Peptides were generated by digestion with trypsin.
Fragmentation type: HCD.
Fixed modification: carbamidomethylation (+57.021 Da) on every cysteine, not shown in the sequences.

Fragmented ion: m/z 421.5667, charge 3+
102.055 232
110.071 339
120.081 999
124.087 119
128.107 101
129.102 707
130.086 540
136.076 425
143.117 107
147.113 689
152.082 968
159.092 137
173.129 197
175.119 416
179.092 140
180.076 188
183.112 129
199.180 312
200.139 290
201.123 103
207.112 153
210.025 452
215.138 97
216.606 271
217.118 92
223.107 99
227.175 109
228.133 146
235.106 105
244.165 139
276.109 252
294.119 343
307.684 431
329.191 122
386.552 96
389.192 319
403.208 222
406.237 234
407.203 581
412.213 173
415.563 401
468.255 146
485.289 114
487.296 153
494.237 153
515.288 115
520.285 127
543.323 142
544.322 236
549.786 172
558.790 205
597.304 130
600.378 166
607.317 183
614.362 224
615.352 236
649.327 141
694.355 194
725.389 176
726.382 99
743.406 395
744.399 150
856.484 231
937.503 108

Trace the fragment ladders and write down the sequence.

The precursor at m/z 421.5667, charge 3+, has a neutral mass of 1261.678 Da.

y-ion series, C-terminus onward, starting at 19.018 (water plus a proton):
y1 147.113: +128.095 = K
y(n) 515.288: +368.175 = an unread stretch
y(n) 614.362: +99.074 = V
y(n) 743.406: +129.044 = E
y(n) 856.484: +113.078 = L/I
What remains between the final y ion and the whole peptide (MH+)? 406.20 = an unread stretch

Take a proton (1.007) as the start and read the b series from the N-terminus:
b1 180.076: +179.069 = H with the terminal +42.01
b2 294.119: +114.043 = N
b3 407.203: +113.084 = L/I
b4 520.285: +113.082 = L/I
b5 649.327: +129.042 = E

These steps get as far as (ac)-HNLLEV{368.175}K, leaving the gaps open. Mass does not tell L from I, so L stands for either.

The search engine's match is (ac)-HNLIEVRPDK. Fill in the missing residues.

RPD weighs 368.181, for the gap of 368.175.
Whole peptide: calculated 1261.678 Da, measured 1261.678.

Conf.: fairly confident, 90%
What each peak is: 102.055 imm E; 110.071 imm H; 129.102 y1-H2O; 130.086 y1-NH3; 147.113 y1; 152.082 a1; 180.076 b1; 199.180 int. LI-CO; 200.139 int. NL-CO; 227.175 int. LI; 228.133 int. NL; 276.109 b2-H2O; 294.119 b2; 307.684 y5 2+; 389.192 b3-H2O; 407.203 b3; 415.563 precursor-H2O 3+; 468.255 int. VRPD; 485.289 y8 2+; 515.288 y4; 520.285 b4; 549.786 b9-H2O 2+; 558.790 b9 2+; 614.362 y5; 649.327 b5; 725.389 y6-H2O; 726.382 y6-NH3; 743.406 y6; 856.484 y7